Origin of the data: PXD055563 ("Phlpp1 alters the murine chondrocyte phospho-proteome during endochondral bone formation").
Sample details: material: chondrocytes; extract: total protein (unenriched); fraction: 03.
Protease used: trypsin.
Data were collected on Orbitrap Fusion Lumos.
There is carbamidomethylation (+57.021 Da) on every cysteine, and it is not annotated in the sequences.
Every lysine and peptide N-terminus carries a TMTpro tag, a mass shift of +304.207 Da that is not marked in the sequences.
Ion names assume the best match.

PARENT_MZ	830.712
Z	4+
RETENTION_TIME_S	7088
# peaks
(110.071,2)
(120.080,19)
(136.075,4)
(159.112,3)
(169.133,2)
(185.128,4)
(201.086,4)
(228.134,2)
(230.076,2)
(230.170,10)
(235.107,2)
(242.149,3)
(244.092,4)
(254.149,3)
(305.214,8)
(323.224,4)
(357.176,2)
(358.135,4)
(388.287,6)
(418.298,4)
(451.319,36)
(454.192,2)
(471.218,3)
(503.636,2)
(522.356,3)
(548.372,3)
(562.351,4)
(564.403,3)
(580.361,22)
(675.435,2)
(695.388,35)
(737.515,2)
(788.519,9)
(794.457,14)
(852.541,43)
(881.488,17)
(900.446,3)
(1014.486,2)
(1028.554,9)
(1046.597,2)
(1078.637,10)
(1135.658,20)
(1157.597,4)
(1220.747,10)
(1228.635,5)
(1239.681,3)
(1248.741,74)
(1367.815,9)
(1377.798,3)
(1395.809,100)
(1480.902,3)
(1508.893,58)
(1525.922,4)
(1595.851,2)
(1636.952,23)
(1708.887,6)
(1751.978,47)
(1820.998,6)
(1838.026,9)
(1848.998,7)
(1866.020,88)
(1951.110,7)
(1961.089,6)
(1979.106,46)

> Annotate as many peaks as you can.
451.319 -> y1 +K, 580.361 -> y2 +E, 695.388 -> y3 +D, 794.457 -> y4 +V, 881.488 -> y5 +S, 1028.554 -> y6 +F, 1157.597 -> y7 +E, 1228.635 -> y8 +A, 737.515 -> b1 +K, 852.541 -> b2 +D, 1078.637 -> b4 +PE, 1135.658 -> b5 +G, 1248.741 -> b6 +L, 1395.809 -> b7 +F, 1508.893 -> b8 +L, 1636.952 -> b9 +Q, 1751.978 -> b10 +D, 1866.020 -> b11 +N, 1979.106 -> b12 +I, 1046.597 -> b13^2 +I, 562.351 -> y2-H2O, 1377.798 -> b7-H2O, 1848.998 -> b11-NH3, 1961.089 -> b12-H2O, 1220.747 -> a6, 1367.815 -> a7, 1480.902 -> a8, 1838.026 -> a11, 1951.110 -> a12, 185.128 -> internal-IA, 201.086 -> internal-AE, 228.134 -> internal-NI, 230.076 -> internal-DN, 235.107 -> internal-FS, 242.149 -> internal-LQ, 244.092 -> internal-QD, 357.176 -> internal-LQD, 358.135 -> internal-QDN, 471.218 -> internal-LQDN, 120.080 -> immonium F, 305.214 -> whole tag

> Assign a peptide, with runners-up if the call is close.
KDPEGLFLQDNIIAEFSVDEK
Conf.: confident

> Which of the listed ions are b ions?
b1, b2, b4, b5, b6, b7, b8, b9, b10, b11, b12 and b13.

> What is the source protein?
Retinol-binding protein 4 (Rbp4, Q00724), residues 48 to 68.

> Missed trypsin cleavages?
1 missed, following K1.